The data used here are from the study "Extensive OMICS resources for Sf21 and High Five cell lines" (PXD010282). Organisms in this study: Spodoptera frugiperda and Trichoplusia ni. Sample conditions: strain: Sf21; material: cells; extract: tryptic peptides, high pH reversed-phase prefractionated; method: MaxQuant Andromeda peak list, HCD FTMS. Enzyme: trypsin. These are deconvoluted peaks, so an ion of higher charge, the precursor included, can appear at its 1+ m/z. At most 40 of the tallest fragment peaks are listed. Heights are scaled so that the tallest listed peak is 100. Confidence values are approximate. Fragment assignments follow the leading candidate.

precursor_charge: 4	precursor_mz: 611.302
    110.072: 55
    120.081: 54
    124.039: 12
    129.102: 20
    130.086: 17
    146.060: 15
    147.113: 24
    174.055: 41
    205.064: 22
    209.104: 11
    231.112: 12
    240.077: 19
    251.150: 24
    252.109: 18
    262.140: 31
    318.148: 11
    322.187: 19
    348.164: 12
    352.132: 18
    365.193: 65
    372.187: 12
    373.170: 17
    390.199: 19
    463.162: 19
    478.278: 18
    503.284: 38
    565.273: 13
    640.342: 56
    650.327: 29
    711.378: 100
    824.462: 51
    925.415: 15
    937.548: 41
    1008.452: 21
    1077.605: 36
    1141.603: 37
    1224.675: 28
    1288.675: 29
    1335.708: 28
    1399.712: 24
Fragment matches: y1 at 147.11, y2 at 262.14, y3 at 390.20, y4 at 503.28, y5 at 640.34, y6 at 711.38, y7 at 824.46, y8 at 937.55, y10 at 1141.60, y11 at 1288.68, b3 at 365.19, b4 at 478.28, b6 at 650.33, b8 at 925.42, y1-H2O at 129.10, y1-NH3 at 130.09, y3-H2O at 372.19, y3-NH3 at 373.17, y10-CH4SO at 1077.61, y11-CH4SO at 1224.68, y12-NH3 at 1399.71, b3-NH3 at 348.16, b9-H2O at 1008.45, int. GM[+15.9949] at 205.06, int. AH at 209.10, int. HL at 251.15, int. NH at 252.11, int. GM[+15.9949]L at 318.15, int. IAH at 322.19, int. FGM[+15.9949] at 352.13, immonium H at 110.07, immonium F at 120.08
Peptide call: INHLGDW[+31.9898]GTQFGM[+15.9949]LIAHLQDK (medium); else LNHLGDW[+31.9898]GTQFGM[+15.9949]LIAHLQDK (very low)
The sequence fits with Ile and with Leu.
Measured neutral mass: 2441.179 Da